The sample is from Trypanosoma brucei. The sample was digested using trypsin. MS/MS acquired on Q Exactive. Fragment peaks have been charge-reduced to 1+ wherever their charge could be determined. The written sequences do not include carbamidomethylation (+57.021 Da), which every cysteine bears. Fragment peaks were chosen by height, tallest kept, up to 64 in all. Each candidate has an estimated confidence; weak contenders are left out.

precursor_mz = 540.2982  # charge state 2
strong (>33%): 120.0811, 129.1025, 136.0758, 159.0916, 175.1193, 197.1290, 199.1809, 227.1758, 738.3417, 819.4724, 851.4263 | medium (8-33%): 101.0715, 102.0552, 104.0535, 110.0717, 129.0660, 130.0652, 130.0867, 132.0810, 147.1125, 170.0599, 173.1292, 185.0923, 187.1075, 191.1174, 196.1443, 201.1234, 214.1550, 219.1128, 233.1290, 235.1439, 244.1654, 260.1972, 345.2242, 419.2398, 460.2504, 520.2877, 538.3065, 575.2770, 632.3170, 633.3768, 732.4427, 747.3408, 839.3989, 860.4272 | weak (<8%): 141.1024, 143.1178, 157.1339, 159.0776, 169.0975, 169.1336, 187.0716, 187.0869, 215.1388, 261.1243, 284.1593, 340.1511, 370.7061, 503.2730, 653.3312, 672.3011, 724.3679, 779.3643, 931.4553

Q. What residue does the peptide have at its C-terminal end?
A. R (arginine).

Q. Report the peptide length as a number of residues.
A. It has 9 residues.

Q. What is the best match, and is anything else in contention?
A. YPSVITPFR
Probability correct: 99%

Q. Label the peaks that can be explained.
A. 120.0811 = imm F | 136.0758 = imm Y | 175.1193 = y1 | 233.1290 = a2 | 261.1243 = b2 | 284.1593 = internal PSV | 419.2398 = y3 | 520.2877 = y4 | 633.3768 = y5 | 732.4427 = y6 | 819.4724 = y7